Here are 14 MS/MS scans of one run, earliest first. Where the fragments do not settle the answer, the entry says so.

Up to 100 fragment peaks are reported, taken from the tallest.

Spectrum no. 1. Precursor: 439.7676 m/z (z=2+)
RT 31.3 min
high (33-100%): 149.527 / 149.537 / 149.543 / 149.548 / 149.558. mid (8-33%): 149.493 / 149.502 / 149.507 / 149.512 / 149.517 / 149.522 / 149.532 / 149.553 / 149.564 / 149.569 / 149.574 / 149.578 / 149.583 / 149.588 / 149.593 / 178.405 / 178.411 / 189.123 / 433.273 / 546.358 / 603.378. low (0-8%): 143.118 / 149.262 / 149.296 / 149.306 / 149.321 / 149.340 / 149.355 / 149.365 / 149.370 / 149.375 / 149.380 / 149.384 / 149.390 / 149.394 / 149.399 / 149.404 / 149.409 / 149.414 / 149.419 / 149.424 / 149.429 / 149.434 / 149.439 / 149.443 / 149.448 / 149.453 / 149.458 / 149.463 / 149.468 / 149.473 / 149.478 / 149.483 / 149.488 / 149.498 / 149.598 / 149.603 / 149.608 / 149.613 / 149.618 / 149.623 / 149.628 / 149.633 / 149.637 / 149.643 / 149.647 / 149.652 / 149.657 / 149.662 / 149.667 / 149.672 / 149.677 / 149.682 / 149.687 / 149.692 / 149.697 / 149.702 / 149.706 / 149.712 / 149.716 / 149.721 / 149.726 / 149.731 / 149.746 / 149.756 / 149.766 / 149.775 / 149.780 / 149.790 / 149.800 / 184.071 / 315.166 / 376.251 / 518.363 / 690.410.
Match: [TMTpro]-AGLGSGL (less likely, 20%); [TMTpro]-AGLGSGI (less likely, 20%)
Neutral mass: 877.521 Da
Labelled peaks (first sequence): {"189.123": "y2", "315.166": "y4-H2O", "376.251": "b1", "433.273": "b2", "518.363": "a3", "546.358": "b3", "603.378": "b4", "690.410": "b5"}

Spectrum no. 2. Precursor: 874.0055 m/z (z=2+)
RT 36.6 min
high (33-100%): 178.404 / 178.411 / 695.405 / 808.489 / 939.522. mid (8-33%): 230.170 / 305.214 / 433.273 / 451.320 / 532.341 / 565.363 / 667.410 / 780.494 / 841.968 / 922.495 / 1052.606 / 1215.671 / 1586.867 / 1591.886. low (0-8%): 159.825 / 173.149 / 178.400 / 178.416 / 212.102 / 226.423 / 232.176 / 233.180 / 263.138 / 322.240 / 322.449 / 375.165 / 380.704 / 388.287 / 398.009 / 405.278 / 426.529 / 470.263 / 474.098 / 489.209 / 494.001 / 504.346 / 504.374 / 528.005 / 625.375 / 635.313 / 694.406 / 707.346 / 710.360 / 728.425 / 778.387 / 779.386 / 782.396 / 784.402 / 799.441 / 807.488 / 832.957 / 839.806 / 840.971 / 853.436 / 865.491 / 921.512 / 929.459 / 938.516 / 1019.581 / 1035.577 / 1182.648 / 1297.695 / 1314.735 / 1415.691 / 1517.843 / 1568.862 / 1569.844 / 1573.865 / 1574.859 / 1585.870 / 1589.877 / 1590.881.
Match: [TMTpro]-QVYIPNYNK[TMTpro] (almost certain, 99%)
Modifications: a TMTpro tag on the N-terminus and a TMTpro tag on K9
Precursor mass error: +0.2 ppm
Bond coverage: 7 of 8
Neutral mass: 1745.996 Da
Labelled peaks: {"212.102": "internal-PN", "263.138": "internal-VY", "305.214": "tag ion", "375.165": "internal-PNY", "405.278": "a1", "433.273": "b1", "451.320": "y1", "470.263": "y5++", "489.209": "internal-PNYN", "504.346": "a2", "532.341": "b2", "565.363": "y2", "667.410": "a3", "695.405": "b3", "728.425": "y3", "780.494": "a4", "808.489": "b4", "865.491": "precursor-NH3++", "922.495": "y5-NH3", "939.522": "y5", "1019.581": "b6", "1035.577": "y6-NH3", "1052.606": "y6", "1182.648": "b7", "1215.671": "y7", "1314.735": "y8"}

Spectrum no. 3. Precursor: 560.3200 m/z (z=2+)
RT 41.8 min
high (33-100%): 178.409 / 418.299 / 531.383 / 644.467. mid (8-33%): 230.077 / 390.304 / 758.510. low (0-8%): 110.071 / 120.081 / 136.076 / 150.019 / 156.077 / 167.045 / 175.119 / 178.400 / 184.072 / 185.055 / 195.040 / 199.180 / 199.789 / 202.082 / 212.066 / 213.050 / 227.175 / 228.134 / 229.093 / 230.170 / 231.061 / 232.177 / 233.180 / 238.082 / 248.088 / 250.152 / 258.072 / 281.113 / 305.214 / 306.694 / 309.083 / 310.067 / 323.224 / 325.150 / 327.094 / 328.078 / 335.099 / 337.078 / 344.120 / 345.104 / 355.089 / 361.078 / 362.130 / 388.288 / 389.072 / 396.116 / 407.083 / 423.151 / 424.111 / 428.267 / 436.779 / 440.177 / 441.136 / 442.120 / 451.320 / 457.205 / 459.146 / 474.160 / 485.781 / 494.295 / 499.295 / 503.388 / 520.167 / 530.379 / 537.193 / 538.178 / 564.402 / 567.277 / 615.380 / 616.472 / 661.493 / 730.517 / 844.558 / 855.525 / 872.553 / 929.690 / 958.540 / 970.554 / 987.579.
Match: [TMTpro]-LLLNNDN (almost certain, 99%)
Modifications: a TMTpro tag on the N-terminus
Precursor mass error: -0.2 ppm
Bond coverage: 6 of 6
Neutral mass: 1118.625 Da
Labelled peaks: {"199.180": "internal-LL-CO", "227.175": "internal-LL", "228.134": "internal-LN", "229.093": "internal-NN", "230.077": "y2-H2O", "231.061": "y2-NH3", "248.088": "y2", "305.214": "tag ion", "344.120": "y3-H2O", "345.104": "y3-NH3", "362.130": "y3", "390.304": "a1", "418.299": "b1", "457.205": "internal-LNND", "459.146": "y4-NH3", "503.388": "a2", "531.383": "b2", "616.472": "a3", "644.467": "b3", "730.517": "a4", "758.510": "b4", "844.558": "a5", "855.525": "b5-NH3", "872.553": "b5", "970.554": "b6-NH3", "987.579": "b6"}

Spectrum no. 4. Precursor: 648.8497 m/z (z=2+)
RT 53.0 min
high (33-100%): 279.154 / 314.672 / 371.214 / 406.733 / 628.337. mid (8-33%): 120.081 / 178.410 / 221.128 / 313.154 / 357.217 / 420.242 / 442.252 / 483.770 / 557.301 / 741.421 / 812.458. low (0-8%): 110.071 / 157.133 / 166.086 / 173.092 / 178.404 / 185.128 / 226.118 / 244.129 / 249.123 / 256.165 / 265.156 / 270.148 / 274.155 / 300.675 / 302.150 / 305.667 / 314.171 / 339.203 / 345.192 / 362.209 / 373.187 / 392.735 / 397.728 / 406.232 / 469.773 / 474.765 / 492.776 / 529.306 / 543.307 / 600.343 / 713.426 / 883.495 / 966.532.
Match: [TMTpro]-DHAIAATFF (almost certain, 99%)
Modifications: a TMTpro tag on the N-terminus
Precursor mass error: +1.1 ppm
Bond coverage: 8 of 8
Neutral mass: 1295.685 Da
Labelled peaks: {"110.071": "imm H", "120.081": "imm F", "157.133": "internal-AI-CO", "166.086": "y1", "173.092": "internal-AT", "185.128": "internal-AI", "221.128": "internal-TF-CO", "226.118": "internal-AAT-H2O", "244.129": "internal-AAT", "249.123": "internal-TF", "256.165": "internal-AIA", "313.154": "y2", "362.209": "b4-H2O++", "371.214": "b4++", "397.728": "b5-H2O++", "406.733": "b5++", "420.242": "b1", "442.252": "b6++", "483.770": "b7-H2O++", "492.776": "b7++", "529.306": "a2", "557.301": "b2", "600.343": "a3", "628.337": "b3", "713.426": "a4", "741.421": "b4", "812.458": "b5", "883.495": "b6", "966.532": "b7-H2O"}

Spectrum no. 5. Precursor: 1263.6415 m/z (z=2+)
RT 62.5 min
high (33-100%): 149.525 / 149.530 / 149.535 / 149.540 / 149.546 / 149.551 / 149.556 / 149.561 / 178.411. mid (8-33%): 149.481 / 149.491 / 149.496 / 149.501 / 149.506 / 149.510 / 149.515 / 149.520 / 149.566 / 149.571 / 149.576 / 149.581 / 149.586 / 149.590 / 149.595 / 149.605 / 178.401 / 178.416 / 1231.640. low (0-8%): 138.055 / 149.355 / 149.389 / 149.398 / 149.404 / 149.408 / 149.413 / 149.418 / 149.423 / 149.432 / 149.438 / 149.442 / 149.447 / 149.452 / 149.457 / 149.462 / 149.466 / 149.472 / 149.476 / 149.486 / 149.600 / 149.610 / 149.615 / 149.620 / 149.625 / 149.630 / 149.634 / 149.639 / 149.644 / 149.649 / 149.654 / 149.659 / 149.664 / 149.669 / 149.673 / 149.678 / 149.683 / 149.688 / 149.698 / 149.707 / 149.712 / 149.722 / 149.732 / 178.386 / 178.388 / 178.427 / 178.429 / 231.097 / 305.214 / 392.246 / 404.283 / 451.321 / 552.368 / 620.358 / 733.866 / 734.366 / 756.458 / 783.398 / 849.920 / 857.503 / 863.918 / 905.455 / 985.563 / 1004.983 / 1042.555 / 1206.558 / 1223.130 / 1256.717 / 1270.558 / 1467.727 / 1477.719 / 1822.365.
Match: [TMTpro]-SVESM[Oxidation]DWDSAIQTGFTK[TMTpro] (about even, 50%)
Neutral mass: 2525.268 Da
Labelled peaks: {"305.214": "tag ion", "392.246": "b1", "451.321": "y1", "552.368": "y2", "620.358": "b3", "756.458": "y4", "857.503": "y5", "905.455": "b6-CH4SO", "985.563": "y6", "1206.558": "b8-CH4SO", "1231.640": "precursor-CH4SO++", "1256.717": "y9", "1270.558": "b8", "1477.719": "b11-CH4SO"}

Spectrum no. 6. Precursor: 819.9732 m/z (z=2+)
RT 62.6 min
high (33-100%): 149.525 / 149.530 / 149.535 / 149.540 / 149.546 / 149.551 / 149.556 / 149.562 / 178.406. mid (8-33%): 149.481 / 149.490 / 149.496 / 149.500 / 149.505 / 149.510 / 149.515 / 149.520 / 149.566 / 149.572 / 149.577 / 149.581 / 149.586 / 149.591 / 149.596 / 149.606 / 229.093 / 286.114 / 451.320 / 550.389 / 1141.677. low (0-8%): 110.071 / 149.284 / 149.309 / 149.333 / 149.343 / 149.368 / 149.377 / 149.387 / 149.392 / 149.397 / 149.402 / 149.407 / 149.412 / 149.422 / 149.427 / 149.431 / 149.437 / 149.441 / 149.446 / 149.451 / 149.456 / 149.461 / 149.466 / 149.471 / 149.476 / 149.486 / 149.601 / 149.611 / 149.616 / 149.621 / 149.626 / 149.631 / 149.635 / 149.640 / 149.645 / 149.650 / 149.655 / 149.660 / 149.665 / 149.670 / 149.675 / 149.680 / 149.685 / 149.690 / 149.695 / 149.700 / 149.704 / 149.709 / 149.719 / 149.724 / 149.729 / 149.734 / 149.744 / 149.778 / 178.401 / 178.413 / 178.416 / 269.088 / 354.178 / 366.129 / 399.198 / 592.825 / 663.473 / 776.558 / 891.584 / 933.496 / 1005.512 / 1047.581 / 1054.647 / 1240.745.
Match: NNGIVSYDLLVK[TMTpro] (highly likely, 90%)
Modifications: a TMTpro tag on K12
Precursor mass error: +0.3 ppm
Bond coverage: 10 of 11
Neutral mass: 1637.932 Da
Labelled peaks: {"229.093": "b2", "269.088": "b3-NH3", "286.114": "b3", "399.198": "b4", "451.320": "y1", "550.389": "y2", "663.473": "y3", "776.558": "y4", "891.584": "y5", "1054.647": "y6", "1141.677": "y7", "1240.745": "y8"}

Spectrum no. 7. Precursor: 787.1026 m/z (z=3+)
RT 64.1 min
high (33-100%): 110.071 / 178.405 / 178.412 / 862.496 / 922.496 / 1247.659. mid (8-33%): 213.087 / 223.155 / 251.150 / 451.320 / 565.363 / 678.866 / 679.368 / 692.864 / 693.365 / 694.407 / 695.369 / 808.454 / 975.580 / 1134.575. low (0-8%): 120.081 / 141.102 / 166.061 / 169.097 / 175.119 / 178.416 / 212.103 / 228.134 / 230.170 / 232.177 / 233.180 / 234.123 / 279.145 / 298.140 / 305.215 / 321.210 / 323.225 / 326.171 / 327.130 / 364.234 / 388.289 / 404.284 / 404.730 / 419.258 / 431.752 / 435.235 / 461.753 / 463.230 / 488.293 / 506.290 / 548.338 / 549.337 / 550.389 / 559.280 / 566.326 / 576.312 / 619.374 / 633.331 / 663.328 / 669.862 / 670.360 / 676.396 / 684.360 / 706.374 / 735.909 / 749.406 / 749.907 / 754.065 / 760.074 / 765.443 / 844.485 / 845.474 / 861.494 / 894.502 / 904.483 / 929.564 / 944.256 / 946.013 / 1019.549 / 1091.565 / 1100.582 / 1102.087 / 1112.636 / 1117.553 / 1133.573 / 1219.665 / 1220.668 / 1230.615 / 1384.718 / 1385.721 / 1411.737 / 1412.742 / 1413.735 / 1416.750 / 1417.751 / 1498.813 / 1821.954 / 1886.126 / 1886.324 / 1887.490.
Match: [TMTpro]-NFELNPDLHLPAENK[TMTpro] (almost certain, 99%)
Modifications: a TMTpro tag on the N-terminus and a TMTpro tag on K15
Precursor mass error: +1.3 ppm
Bond coverage: 14 of 14
Neutral mass: 2358.286 Da
Labelled peaks: {"110.071": "imm H", "120.081": "imm F", "141.102": "internal-PA-CO", "169.097": "internal-PA", "212.103": "internal-NP", "213.087": "internal-PD", "223.155": "internal-LH-CO", "228.134": "internal-LN", "251.150": "internal-LH", "298.140": "internal-PAE", "305.215": "tag ion", "326.171": "internal-PDL", "327.130": "internal-NPD", "364.234": "internal-LHL", "419.258": "b1", "431.752": "y5++", "451.320": "y1", "463.230": "internal-PDLH", "488.293": "y6++", "548.338": "y2-NH3", "565.363": "y2", "566.326": "b2", "576.312": "internal-PDLHL", "676.396": "y3-H2O", "692.864": "b9++", "693.365": "b9++ iso1", "694.407": "y3", "695.369": "b3", "749.406": "b10++", "749.907": "b10++ iso1", "765.443": "y4", "808.454": "b4", "844.485": "y5-H2O", "845.474": "y5-NH3", "862.496": "y5", "894.502": "a5", "904.483": "b5-H2O", "922.496": "b5", "975.580": "y6", "1019.549": "b6", "1112.636": "y7", "1117.553": "b7-NH3", "1134.575": "b7", "1219.665": "a8", "1220.668": "a8 iso1", "1247.659": "b8", "1384.718": "b9", "1385.721": "b9 iso1"}

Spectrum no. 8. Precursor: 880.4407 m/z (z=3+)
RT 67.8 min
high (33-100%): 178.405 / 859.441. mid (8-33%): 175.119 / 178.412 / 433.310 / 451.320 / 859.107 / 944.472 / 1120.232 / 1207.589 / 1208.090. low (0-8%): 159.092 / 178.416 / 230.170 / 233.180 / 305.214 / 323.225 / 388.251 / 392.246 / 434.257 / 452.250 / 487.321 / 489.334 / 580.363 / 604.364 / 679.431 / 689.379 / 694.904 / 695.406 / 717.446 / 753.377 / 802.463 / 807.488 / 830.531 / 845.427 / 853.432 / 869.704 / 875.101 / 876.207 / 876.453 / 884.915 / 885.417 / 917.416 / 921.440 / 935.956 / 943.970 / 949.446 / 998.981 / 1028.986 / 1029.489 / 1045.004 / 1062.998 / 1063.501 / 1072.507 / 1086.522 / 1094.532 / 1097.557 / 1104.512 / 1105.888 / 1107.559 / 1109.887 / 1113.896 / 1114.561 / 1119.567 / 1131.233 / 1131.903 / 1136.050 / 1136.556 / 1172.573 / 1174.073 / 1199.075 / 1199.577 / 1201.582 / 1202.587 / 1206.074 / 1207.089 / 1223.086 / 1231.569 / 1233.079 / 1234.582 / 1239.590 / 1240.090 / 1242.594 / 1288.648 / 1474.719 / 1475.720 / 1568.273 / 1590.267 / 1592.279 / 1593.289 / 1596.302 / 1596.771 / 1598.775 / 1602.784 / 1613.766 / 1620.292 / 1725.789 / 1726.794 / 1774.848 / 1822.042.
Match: [TMTpro]-M[Oxidation]VSDINNAWGC[Carbamidomethyl]LEQVEK[TMTpro] and a sodium ion in place of a proton (+21.982 Da), position not fixed by the fragments (about even, 40%)
Neutral mass: 2638.300 Da
Labelled peaks: {"159.092": "imm W", "305.214": "tag ion", "433.310": "y1-H2O", "451.320": "y1", "452.250": "b1", "487.321": "b2-CH4SO", "580.363": "y2", "679.431": "y3", "689.379": "b4-CH4SO", "753.377": "b4", "802.463": "b5-CH4SO", "807.488": "y4", "859.107": "precursor-CH4SO+++", "943.970": "y13++", "944.472": "y13++ iso1", "1045.004": "y15++", "1288.648": "y8", "1474.719": "y9", "1475.720": "y9 iso1"}

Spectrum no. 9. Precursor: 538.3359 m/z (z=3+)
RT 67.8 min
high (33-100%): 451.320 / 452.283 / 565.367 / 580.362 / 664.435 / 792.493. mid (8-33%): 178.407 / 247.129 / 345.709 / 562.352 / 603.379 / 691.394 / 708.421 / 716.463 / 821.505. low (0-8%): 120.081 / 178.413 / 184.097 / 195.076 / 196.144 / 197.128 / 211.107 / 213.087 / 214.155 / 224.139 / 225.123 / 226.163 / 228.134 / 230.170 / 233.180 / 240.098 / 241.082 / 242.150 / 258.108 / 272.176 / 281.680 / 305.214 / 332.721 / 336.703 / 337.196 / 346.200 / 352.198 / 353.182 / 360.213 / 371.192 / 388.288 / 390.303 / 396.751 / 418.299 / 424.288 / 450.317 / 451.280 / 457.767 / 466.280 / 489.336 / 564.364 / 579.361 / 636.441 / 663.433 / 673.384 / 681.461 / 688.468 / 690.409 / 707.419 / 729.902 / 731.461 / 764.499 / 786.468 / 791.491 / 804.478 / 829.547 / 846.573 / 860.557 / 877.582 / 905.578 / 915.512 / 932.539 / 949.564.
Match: [TMTpro]-FLVQLQEK[TMTpro] (almost certain, 99%)
Modifications: a TMTpro tag on the N-terminus and a TMTpro tag on K8
Precursor mass error: +0.8 ppm
Bond coverage: 7 of 7
Neutral mass: 1611.986 Da
Labelled peaks: {"120.081": "imm F", "214.155": "internal-QL-CO", "226.163": "y1++", "228.134": "internal-VQ", "240.098": "internal-QE-H2O", "242.150": "internal-QL", "258.108": "internal-QE", "281.680": "y2-H2O++", "305.214": "tag ion", "345.709": "y3-H2O++", "346.200": "y3-NH3++", "353.182": "internal-LQE-H2O", "371.192": "internal-LQE", "424.288": "a1", "451.320": "y1", "452.283": "b1", "466.280": "y5-H2O++", "562.352": "y2-H2O", "565.367": "b2", "580.362": "y2", "636.441": "a3", "664.435": "b3", "690.409": "y3-H2O", "691.394": "y3-NH3", "708.421": "y3", "764.499": "a4", "792.493": "b4", "804.478": "y4-NH3", "821.505": "y4", "877.582": "a5", "905.578": "b5", "932.539": "y5-NH3", "949.564": "y5"}

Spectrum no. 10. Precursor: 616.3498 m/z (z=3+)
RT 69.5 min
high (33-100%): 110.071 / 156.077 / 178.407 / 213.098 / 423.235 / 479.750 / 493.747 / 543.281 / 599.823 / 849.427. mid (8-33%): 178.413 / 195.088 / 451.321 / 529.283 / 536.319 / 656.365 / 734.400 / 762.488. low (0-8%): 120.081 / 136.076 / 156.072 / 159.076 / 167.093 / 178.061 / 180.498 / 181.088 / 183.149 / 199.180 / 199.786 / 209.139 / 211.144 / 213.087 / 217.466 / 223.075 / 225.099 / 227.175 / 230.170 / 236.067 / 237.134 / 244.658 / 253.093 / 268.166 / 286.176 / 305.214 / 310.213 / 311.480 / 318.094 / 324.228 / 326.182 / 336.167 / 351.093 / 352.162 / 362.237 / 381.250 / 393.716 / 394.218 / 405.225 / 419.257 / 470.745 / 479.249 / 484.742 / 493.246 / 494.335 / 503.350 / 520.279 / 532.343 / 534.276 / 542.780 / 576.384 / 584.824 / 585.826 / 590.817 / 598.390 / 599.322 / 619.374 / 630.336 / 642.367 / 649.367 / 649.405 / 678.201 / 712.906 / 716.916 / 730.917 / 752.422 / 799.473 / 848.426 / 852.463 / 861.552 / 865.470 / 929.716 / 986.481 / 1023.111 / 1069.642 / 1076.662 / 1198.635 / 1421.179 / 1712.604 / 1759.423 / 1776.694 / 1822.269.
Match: [TMTpro]-GGLSDDHVLILPIGH (almost certain, 99%)
Modifications: a TMTpro tag on the N-terminus
Precursor mass error: +0.1 ppm
Bond coverage: 14 of 14
Neutral mass: 1846.028 Da
Labelled peaks: {"110.071": "imm H", "156.077": "y1", "183.149": "internal-LP-CO", "195.088": "y2-H2O", "199.180": "internal-LI-CO", "209.139": "internal-HV-CO", "211.144": "internal-LP", "213.098": "y2", "225.099": "internal-DH-CO", "227.175": "internal-LI", "237.134": "internal-HV", "253.093": "internal-DH", "268.166": "internal-PIG", "305.214": "tag ion", "318.094": "internal-SDD", "324.228": "internal-ILP", "326.182": "y3", "352.162": "internal-DHV", "362.237": "b1", "381.250": "internal-LPIG", "405.225": "y4-H2O", "419.257": "b2", "423.235": "y4", "484.742": "b7-H2O++", "493.747": "b7++", "532.343": "b3", "534.276": "b8-H2O++", "536.319": "y5", "543.281": "b8++", "590.817": "b9-H2O++", "599.823": "b9++", "619.374": "b4", "649.405": "y6", "656.365": "b10++", "712.906": "b11++", "734.400": "b5", "752.422": "b12-H2O++", "762.488": "y7", "849.427": "b6", "861.552": "y8", "986.481": "b7", "1198.635": "b9"}

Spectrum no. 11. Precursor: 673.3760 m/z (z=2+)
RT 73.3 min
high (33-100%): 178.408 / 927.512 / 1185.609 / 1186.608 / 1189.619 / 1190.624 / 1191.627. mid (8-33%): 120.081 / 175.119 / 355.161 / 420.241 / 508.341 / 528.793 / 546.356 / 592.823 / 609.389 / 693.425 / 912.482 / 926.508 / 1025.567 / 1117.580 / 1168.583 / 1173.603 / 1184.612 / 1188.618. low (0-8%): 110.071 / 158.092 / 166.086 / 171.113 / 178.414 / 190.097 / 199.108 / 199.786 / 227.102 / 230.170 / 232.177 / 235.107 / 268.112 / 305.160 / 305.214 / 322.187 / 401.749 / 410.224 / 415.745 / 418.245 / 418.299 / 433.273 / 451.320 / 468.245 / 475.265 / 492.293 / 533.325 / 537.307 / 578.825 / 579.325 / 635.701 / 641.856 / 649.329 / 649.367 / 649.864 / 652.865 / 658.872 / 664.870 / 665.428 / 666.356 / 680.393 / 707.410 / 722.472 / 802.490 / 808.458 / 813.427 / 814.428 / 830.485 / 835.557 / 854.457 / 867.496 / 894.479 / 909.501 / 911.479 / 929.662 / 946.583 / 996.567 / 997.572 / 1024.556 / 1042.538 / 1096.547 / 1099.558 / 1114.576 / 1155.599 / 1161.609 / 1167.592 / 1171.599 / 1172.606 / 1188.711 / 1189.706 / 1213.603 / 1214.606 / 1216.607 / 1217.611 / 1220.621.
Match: [TMTpro]-DLFSSGLFR (highly likely, 90%)
Modifications: a TMTpro tag on the N-terminus
Precursor mass error: +0.9 ppm
Bond coverage: 8 of 8
Neutral mass: 1344.737 Da
Labelled peaks: {"120.081": "imm F", "158.092": "y1-NH3", "175.119": "y1", "305.160": "y2-NH3", "305.214": "tag ion", "322.187": "y2", "418.245": "y3-NH3", "420.241": "b1", "475.265": "y4-NH3", "492.293": "y4", "533.325": "b2", "579.325": "y5", "649.329": "y6-NH3", "666.356": "y6", "680.393": "b3", "813.427": "y7", "854.457": "b5", "911.479": "b6", "926.508": "y8", "996.567": "a7", "1024.556": "b7"}

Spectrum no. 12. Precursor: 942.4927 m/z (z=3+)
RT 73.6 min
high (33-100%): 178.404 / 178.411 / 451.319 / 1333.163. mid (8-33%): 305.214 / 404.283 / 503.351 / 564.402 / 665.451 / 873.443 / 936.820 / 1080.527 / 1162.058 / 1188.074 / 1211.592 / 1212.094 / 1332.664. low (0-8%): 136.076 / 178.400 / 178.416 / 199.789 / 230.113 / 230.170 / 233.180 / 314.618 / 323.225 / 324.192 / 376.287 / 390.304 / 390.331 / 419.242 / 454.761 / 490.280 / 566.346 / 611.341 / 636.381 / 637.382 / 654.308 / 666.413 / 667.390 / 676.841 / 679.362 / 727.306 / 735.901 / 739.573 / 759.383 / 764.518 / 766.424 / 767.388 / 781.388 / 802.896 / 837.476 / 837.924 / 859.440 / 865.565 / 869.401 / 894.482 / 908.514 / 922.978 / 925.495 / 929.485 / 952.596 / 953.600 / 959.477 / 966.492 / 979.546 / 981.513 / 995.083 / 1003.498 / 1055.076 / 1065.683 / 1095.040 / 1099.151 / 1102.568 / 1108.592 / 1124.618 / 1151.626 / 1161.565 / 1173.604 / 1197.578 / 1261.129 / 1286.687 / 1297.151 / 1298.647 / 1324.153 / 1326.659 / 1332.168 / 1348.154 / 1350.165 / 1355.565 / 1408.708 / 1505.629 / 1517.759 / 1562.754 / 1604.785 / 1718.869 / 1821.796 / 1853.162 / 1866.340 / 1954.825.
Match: unidentified
Neutral mass: 2824.456 Da

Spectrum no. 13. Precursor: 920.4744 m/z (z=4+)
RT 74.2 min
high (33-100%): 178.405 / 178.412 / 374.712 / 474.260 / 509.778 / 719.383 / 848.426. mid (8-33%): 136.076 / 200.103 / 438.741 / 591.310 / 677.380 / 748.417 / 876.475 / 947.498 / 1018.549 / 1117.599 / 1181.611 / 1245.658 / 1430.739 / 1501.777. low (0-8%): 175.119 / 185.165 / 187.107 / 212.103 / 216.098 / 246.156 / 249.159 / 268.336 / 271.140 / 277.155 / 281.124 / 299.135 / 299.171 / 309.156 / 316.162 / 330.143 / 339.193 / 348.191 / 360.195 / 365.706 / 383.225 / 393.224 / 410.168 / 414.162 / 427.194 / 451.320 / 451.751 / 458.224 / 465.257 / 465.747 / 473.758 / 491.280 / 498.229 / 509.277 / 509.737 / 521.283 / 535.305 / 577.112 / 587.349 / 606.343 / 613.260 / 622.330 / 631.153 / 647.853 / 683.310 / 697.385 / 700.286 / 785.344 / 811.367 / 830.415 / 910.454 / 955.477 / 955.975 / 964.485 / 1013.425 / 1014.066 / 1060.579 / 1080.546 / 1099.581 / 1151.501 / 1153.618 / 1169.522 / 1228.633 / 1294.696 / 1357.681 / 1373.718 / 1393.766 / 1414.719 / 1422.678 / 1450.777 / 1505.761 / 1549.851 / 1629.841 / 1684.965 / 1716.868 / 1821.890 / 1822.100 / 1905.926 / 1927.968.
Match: [TMTpro]-TEAAAQAAYLVGVSDPNSQAGQQGLVEPTQFAR (almost certain, 99%)
Modifications: a TMTpro tag on the N-terminus
Precursor mass error: +2.0 ppm
Bond coverage: 27 of 32
Neutral mass: 3677.868 Da
Labelled peaks: {"136.076": "imm Y", "175.119": "y1", "187.107": "internal-VS", "200.103": "internal-AQ", "212.103": "internal-PN", "216.098": "internal-SQ", "246.156": "y2", "249.159": "internal-YL-CO", "271.140": "internal-AAQ", "277.155": "internal-YL", "281.124": "internal-PNS-H2O", "299.135": "internal-PNS", "299.171": "internal-QGL", "330.143": "internal-NSQ", "348.191": "internal-AYL", "360.195": "y6++", "393.224": "y3", "414.162": "internal-SDPN", "427.194": "internal-PNSQ", "498.229": "internal-PNSQA", "521.283": "y4", "535.305": "b2", "606.343": "b3", "622.330": "y5", "677.380": "b4", "719.383": "y6", "748.417": "b5", "830.415": "y7-H2O", "848.426": "y7", "876.475": "b6", "955.477": "y18-H2O++", "955.975": "y18-NH3++", "964.485": "y18++", "1018.549": "b8", "1060.579": "y9", "1099.581": "y10-H2O", "1117.599": "y10", "1153.618": "a9", "1181.611": "b9", "1228.633": "y11-NH3", "1245.658": "y11", "1294.696": "b10", "1357.681": "y26-H2O++", "1373.718": "y12", "1393.766": "b11", "1430.739": "y13", "1450.777": "b12", "1501.777": "y14", "1549.851": "b13", "1629.841": "y15", "1716.868": "y16", "1927.968": "y18"}

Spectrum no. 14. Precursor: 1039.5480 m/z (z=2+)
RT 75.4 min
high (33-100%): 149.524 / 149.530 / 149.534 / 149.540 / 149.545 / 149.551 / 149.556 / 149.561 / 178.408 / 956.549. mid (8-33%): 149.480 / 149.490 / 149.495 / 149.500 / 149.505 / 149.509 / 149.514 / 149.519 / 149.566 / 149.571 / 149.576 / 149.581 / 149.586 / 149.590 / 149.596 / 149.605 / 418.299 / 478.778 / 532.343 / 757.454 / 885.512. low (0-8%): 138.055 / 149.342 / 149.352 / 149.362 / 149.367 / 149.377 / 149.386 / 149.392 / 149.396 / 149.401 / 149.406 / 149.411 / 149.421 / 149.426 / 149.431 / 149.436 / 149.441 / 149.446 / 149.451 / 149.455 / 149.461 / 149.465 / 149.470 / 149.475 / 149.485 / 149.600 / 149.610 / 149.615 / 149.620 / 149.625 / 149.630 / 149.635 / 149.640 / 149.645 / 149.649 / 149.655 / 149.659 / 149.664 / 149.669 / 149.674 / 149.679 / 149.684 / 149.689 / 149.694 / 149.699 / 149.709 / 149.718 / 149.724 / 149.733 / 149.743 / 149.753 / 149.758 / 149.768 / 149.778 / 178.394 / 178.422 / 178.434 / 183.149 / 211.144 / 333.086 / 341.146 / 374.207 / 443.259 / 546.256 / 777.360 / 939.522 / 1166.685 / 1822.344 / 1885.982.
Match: [TMTpro]-LNPQQAPLYGDC[Carbamidomethyl]VVTV (about even, 55%)
Neutral mass: 2077.081 Da
Labelled peaks: {"418.299": "b1", "532.343": "b2", "757.454": "b4", "885.512": "b5", "939.522": "b6-NH3", "956.549": "b6", "1166.685": "b8"}

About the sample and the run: The sample material stems from Homo sapiens. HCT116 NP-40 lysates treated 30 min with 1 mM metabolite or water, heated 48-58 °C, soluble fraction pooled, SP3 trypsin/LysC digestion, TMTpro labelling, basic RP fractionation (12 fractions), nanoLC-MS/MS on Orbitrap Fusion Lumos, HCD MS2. The sample: strain: HCT116; material: cell lysate; extract: soluble fraction after 48-58 °C heat gradient; multiplexed treatments: water control, O-acetyl-ADP-ribose, ADP-ribose, nicotinamide, NAD, AMP (1 mM each). Digested with trypsin. For these measurements the instrument was Orbitrap Fusion Lumos and fragmentation was done by HCD.